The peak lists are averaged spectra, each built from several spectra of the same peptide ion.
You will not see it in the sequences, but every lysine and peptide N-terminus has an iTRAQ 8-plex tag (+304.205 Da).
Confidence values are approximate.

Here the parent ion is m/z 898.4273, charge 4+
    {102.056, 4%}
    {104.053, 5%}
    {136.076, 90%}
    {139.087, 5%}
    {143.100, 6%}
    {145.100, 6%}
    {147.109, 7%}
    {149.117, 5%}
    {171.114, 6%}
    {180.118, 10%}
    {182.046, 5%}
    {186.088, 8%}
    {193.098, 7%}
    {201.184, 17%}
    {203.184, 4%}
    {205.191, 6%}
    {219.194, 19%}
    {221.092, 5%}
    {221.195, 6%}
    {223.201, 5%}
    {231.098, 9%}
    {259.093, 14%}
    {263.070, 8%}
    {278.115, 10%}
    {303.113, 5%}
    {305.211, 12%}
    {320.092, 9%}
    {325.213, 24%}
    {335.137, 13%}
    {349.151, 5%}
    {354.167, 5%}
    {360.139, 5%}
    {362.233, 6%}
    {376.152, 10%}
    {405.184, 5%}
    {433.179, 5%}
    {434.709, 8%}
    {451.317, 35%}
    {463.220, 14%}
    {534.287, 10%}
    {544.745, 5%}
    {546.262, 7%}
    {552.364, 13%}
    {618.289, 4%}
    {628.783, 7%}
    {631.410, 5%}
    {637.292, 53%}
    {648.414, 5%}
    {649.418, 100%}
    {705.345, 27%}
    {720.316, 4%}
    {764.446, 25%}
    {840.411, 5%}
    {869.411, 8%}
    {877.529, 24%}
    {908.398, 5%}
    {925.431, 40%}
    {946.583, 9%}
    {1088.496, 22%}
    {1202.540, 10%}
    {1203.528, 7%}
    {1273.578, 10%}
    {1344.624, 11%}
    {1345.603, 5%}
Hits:
  GGDGNYGYNAATEEYGNMIDM(ox)GILDPTK: 50%
  GGDGNYGYNAATEEYGNM(ox)IDMGILDPTK: 40%
Protein match: Chaperonin GroEL (groEL, P0A6F5)
Residues: 471-498
Assignments, assuming the first:
649.418 y3+
136.076 immonium Y
925.431 b7+
451.317 y1+
705.345 b5+
764.446 y4+
877.529 y5+
325.213 y3++
1088.496 b8+
259.093 int(EE)
552.364 y2+
335.137 int(GNY)
305.211 cleaved tag
1344.624 b11+
1273.578 b10+
534.287 b3+
278.115 int(NY)
1202.540 b9+
376.152 int(IDM(ox))
320.092 int(DM(ox)G)
231.098 int(TE)
186.088 int(NA)
263.070 int(DM(ox))
1203.528 b9+ isotope
193.098 int(YG-CO)
171.114 int(GI)
362.233 b1+
303.113 int(GNM)
360.139 int(TEE)
631.410 y3-H2O+
221.092 int(YG)
433.179 int(IDM(ox)G)
104.053 immonium M
908.398 b7-NH3+
349.151 int(YNA)
102.056 immonium E

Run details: The sample analysed here came from Escherichia coli. Fragment ions were generated by HCD.